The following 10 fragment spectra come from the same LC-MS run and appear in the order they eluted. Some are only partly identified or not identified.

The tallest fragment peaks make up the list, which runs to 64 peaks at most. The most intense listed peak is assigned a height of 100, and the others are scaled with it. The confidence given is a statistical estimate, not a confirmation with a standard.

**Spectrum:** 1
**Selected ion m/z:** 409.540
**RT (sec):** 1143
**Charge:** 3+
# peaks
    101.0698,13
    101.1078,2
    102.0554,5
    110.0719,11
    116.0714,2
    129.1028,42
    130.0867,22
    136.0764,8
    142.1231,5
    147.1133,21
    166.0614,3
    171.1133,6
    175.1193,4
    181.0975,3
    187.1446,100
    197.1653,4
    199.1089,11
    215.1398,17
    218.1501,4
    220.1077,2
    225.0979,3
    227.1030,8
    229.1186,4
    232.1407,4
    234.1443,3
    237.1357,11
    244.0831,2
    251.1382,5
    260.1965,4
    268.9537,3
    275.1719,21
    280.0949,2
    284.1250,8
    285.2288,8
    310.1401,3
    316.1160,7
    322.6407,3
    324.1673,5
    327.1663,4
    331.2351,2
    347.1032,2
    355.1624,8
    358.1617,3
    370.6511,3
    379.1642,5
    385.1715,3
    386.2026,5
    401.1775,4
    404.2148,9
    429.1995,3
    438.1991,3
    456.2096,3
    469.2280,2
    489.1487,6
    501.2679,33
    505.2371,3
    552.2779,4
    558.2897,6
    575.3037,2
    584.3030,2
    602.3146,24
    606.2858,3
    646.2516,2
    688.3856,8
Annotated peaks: 147.1133 (y1), 234.1443 (y2), 237.1357 (b2), 324.1673 (b3), 552.2779 (b5), 129.1028 (y1-H2O), 130.0867 (y1-NH3), 438.1991 (b8-NH3++), 101.1078 (K immonium), 102.0554 (E immonium), 110.0719 (H immonium)
Leading candidate: VHSLDPENTSK
Estimated probability: 70%
Measured neutral mass: 1225.598 Da
Probably mixed in: TLTPEGAK (2+, m/z 408.73): 215.1398 (b2), 218.1501 (y2), 275.1719 (y3), 404.2148 (y4), 501.2679 (y5), 602.3146 (y6)

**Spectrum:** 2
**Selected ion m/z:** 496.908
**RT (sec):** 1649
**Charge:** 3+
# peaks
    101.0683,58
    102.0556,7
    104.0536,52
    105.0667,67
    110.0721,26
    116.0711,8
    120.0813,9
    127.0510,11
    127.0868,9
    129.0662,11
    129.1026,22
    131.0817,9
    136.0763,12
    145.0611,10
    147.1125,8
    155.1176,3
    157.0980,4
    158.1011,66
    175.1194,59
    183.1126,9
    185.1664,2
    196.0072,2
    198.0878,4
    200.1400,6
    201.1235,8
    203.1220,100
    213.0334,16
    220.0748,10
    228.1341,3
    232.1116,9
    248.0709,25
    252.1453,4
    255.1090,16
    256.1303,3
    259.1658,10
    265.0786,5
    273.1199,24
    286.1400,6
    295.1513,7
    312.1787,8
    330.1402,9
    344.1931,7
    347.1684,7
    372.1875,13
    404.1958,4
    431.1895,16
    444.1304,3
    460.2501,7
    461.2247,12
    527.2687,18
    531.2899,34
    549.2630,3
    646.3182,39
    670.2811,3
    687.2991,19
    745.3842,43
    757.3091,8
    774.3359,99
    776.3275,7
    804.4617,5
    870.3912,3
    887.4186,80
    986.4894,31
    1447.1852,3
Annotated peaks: no ion series assigned
Leading candidate: no confident match
Measured neutral mass: 1487.702 Da

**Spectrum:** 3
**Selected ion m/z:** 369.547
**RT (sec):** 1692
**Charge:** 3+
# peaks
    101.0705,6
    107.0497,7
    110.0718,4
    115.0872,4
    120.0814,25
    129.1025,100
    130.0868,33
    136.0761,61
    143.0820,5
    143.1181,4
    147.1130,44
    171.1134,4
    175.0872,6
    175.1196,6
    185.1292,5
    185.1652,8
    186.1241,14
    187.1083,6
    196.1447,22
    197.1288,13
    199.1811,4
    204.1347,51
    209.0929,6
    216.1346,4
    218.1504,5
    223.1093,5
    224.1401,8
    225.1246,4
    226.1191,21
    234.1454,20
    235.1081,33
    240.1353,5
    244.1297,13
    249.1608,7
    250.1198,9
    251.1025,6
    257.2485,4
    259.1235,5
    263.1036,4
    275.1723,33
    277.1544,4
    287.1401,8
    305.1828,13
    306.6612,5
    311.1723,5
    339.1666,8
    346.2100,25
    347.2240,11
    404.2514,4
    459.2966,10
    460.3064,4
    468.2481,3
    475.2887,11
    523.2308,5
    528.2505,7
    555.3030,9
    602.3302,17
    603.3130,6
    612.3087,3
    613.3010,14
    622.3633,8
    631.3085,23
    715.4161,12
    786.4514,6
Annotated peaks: 147.1130 (y1), 204.1347 (y2), 275.1723 (y3), 346.2100 (y4), 459.2966 (y5), 622.3633 (y6), 129.1025 (y1-H2O), 130.0868 (y1-NH3), 186.1241 (y2-H2O), 187.1083 (y2-NH3), 224.1401 (b2-H2O), 225.1246 (b2-NH3), 339.1666 (b3-H2O), 468.2481 (b4-NH3), 631.3085 (b5-NH3), 101.0705 (a1), 136.0761 (Y immonium)
Leading candidate: QLDKYLAAGK
Estimated probability: 98%
Modifications: none
Theoretical neutral mass: 1105.6132 Da
From protein: Benzoyl-CoA reductase, subunit C (HMPREF9195_01437, A0AA87NRR8)
Protein positions: 21-30
Measured neutral mass: 1105.619 Da

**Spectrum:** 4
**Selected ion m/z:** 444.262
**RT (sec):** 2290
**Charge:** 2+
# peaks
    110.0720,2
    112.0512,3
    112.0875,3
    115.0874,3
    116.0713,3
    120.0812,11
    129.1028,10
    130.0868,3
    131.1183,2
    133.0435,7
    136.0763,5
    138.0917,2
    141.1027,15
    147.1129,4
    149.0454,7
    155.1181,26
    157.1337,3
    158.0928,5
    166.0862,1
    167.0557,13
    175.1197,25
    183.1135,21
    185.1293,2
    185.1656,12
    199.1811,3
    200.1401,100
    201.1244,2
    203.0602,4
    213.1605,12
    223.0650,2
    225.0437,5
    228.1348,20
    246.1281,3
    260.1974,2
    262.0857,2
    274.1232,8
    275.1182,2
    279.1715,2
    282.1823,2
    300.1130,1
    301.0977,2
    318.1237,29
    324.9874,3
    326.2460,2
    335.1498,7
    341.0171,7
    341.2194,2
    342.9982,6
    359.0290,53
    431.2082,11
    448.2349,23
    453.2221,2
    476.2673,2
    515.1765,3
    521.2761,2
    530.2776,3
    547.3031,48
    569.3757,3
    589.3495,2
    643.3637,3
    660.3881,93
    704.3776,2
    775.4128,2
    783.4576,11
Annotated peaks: 175.1197 (y1), 335.1498 (y2), 448.2349 (y3), 547.3031 (y4), 660.3881 (y5), 228.1348 (b2), 341.2194 (b3), 158.0928 (y1-NH3), 318.1237 (y2-NH3), 431.2082 (y3-NH3), 530.2776 (y4-NH3), 643.3637 (y5-NH3), 200.1401 (a2), 185.1656 (int(IV-CO)), 213.1605 (int(IV)), 246.1281 (int(IC[+57.0215]-CO)), 274.1232 (int(IC[+57.0215])), 326.2460 (int(IIV)), 112.0875 (R-NH3 immonium), 133.0435 (C(cam) immonium)
Leading candidate: NIIVIC[+57.0215]R
Estimated probability: 85%
Modifications: carbamidomethylation on C6
Theoretical neutral mass: 886.5059 Da
From protein: Rhodanese domain-containing protein (HMPREF9195_00704, A0AA87TFB9)
Protein positions: 105-111
Measured neutral mass: 886.509 Da

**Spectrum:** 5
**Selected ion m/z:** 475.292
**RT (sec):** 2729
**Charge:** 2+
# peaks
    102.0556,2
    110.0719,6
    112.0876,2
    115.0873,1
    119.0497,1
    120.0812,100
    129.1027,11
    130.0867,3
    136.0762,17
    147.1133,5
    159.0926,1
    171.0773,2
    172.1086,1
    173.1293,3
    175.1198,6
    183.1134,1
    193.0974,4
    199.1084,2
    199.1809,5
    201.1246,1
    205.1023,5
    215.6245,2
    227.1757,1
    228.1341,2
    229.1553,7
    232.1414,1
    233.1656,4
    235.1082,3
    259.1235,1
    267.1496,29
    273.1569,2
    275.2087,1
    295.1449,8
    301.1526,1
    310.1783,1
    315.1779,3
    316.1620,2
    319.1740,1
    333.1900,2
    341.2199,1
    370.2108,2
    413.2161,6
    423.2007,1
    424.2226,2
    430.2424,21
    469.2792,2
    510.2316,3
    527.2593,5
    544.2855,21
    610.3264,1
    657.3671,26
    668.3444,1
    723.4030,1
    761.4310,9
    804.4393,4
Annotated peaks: 147.1133 (y1), 310.1783 (y2), 424.2226 (y3), 610.3264 (y5), 723.4030 (y6), 227.1757 (b2), 129.1027 (y1-H2O), 130.0867 (y1-NH3), 199.1809 (a2), 136.0762 (Y immonium)
Leading candidate: LLLSVNYK
Estimated probability: 85%
Modifications: none
Theoretical neutral mass: 948.5644 Da
From protein: DegT/DnrJ/EryC1/StrS aminotransferase family protein (HMPREF9195_00277, A0AA87NN55)
Protein positions: 214-221
Measured neutral mass: 948.569 Da
Probably mixed in: FFINPTGR (2+, m/z 476.26): 175.1198 (y1), 232.1414 (y2), 295.1449 (b2), 333.1900 (y3), 430.2424 (y4), 544.2855 (y5), 657.3671 (y6), 804.4393 (y7)

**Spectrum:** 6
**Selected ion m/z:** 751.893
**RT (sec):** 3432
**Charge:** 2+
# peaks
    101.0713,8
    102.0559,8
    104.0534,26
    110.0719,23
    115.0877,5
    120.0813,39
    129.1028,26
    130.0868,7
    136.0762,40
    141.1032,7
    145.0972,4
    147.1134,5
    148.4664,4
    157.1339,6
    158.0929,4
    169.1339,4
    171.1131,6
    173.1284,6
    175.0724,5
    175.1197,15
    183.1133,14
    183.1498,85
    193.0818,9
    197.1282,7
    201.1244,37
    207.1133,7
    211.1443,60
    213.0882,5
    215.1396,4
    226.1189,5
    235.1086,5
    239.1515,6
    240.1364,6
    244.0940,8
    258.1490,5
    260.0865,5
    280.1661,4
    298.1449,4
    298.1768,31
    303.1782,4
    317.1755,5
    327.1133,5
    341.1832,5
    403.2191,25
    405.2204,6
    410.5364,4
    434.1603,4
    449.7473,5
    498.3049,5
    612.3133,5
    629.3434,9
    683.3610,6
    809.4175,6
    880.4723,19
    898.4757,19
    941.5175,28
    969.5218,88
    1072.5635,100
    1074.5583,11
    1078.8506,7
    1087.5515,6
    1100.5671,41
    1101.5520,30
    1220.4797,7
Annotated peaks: 193.0818 (y2), 403.2191 (y4), 498.3049 (b4), 629.3434 (b5), 898.4757 (b8), 449.7473 (b8++), 969.5218 (b9), 1100.5671 (b10), 175.0724 (y2-H2O), 239.1515 (b2-NH3), 612.3133 (b5-NH3), 405.2204 (b7-H2O++), 880.4723 (b8-H2O), 1072.5635 (a10), 280.1661 (int(PLS-H2O)), 298.1768 (int(PLS)), 341.1832 (int(PTAA)), 102.0559 (E immonium), 104.0534 (M immonium)
Leading candidate: VRIEMPTAAMPLSS
Estimated probability: 90%
Modifications: none
Theoretical neutral mass: 1501.7633 Da
From protein: Metallophosphoesterase (HMPREF9195_01853, A0AA87NQH6)
Protein positions: 286-299
Measured neutral mass: 1501.771 Da

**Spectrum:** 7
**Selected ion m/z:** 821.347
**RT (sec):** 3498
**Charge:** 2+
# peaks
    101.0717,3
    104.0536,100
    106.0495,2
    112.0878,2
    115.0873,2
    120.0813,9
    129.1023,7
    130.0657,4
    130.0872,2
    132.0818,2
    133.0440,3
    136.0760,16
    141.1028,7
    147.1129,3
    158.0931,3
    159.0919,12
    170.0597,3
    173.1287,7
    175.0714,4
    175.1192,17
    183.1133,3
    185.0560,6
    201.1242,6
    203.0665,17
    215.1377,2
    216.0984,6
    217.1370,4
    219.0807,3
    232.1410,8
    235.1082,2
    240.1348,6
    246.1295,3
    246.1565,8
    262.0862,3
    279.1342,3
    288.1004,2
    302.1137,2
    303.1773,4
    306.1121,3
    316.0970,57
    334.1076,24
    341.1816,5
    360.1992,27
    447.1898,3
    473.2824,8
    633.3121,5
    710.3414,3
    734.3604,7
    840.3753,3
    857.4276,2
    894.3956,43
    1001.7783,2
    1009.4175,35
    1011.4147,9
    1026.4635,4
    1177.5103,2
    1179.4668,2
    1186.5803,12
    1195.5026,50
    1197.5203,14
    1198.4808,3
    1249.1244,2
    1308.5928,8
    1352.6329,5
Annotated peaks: no ion series assigned
Leading candidate: unknown
Measured neutral mass: 1640.679 Da

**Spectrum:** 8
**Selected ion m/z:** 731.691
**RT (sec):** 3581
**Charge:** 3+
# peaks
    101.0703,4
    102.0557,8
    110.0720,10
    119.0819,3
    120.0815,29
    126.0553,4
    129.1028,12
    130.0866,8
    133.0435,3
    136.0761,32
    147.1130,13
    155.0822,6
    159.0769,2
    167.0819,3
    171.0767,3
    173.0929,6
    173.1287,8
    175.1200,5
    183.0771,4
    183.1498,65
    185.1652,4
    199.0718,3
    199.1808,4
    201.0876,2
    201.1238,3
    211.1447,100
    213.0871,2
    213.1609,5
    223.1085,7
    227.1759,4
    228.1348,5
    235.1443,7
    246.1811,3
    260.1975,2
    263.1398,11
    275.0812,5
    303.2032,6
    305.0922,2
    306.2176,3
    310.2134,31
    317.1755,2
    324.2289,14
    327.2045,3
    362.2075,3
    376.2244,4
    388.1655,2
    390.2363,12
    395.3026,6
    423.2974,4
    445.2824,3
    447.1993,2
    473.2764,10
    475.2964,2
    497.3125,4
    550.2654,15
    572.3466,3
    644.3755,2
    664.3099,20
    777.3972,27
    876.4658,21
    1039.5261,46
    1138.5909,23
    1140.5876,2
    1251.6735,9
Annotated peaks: no ion series assigned
Leading candidate: none found
Measured neutral mass: 2192.051 Da
Seems to contain ions of: IPLVYVLNC[+57.0215]SGVK (2+, m/z 731.41): 147.1130 (y1), 211.1447 (b2), 246.1811 (y2), 303.2032 (y3), 324.2289 (b3), 390.2363 (y4), 423.2974 (b4), 550.2654 (y5), 664.3099 (y6), 777.3972 (y7), 876.4658 (y8), 1039.5261 (y9), 1138.5909 (y10), 1251.6735 (y11)

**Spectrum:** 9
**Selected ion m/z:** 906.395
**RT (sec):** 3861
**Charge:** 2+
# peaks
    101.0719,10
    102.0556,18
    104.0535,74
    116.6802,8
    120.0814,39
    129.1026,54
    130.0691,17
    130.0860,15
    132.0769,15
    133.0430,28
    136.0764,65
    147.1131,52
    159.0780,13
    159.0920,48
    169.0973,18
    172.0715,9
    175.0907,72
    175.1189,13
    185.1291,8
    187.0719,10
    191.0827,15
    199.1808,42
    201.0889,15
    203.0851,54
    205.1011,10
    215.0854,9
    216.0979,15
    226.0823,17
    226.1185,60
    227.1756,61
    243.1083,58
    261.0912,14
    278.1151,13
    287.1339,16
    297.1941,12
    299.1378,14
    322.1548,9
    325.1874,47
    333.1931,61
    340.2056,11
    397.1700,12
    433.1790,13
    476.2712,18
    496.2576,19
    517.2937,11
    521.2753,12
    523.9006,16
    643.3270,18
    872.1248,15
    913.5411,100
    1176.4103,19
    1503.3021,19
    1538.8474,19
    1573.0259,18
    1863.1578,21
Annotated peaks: 147.1131 (y1), 333.1931 (y2), 496.2576 (y3), 643.3270 (y4), 203.0851 (b2), 129.1026 (y1-H2O), 130.0860 (y1-NH3), 175.0907 (a2), 287.1339 (int(NTA)), 102.0556 (E immonium), 104.0535 (M immonium), 120.0814 (F immonium), 133.0430 (C(cam) immonium), 136.0764 (Y immonium), 159.0920 (W immonium)
Leading candidate: MAEDC[+57.0215]YNTALFYWK
Estimated probability: 90%
Modifications: carbamidomethylation on C5
Theoretical neutral mass: 1810.7695 Da
From protein: Uncharacterized protein (HMPREF9195_01342, A0AA87TEW5)
Protein positions: 127-140
Measured neutral mass: 1810.775 Da

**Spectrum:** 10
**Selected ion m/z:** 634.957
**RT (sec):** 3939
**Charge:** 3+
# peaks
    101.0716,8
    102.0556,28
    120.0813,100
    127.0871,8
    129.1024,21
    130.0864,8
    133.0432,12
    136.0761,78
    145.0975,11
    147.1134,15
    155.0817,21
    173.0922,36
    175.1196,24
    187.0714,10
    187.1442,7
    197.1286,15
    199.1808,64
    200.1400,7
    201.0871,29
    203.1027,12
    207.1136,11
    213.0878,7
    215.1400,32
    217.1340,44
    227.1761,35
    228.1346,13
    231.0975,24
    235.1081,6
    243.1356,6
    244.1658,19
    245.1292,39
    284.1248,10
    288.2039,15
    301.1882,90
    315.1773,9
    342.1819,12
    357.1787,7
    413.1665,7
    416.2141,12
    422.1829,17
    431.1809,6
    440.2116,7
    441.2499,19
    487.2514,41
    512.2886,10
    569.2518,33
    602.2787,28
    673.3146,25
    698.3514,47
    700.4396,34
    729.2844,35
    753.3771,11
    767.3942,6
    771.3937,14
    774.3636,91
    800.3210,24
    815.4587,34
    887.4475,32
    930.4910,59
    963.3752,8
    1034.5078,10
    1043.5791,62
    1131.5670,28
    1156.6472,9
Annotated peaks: 175.1196 (y1), 422.1829 (y3), 569.2518 (y4), 729.2844 (y5), 800.3210 (y6), 243.1356 (b2), 102.0556 (a1), 215.1400 (a2), 342.1819 (int(PPF)), 357.1787 (int(VAAD)), 441.2499 (int(PPFV)), 512.2886 (int(PPFVA)), 120.0813 (F immonium), 133.0432 (C(cam) immonium), 136.0761 (Y immonium)
Leading candidate: EIPPFVAADYAC[+57.0215]FSC[+57.0215]R
Estimated probability: 90%
Modifications: carbamidomethylation on C12 and carbamidomethylation on C15
Theoretical neutral mass: 1901.8440 Da
From protein: HAD hydrolase, family IA (HMPREF9195_01473, A0AA87NQE9)
Protein positions: 126-141
Measured neutral mass: 1901.849 Da

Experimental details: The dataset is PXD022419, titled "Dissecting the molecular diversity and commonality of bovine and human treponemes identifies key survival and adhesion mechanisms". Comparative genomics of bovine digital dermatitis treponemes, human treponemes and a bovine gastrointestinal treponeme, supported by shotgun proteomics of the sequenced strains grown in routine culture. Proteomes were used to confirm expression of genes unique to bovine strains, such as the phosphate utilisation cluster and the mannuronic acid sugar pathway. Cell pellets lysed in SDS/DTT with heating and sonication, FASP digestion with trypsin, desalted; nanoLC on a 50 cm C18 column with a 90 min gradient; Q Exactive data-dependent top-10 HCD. Sample conditions: material: cell pellet. Enzyme used for proteolysis: trypsin. Spectra were acquired on Q Exactive.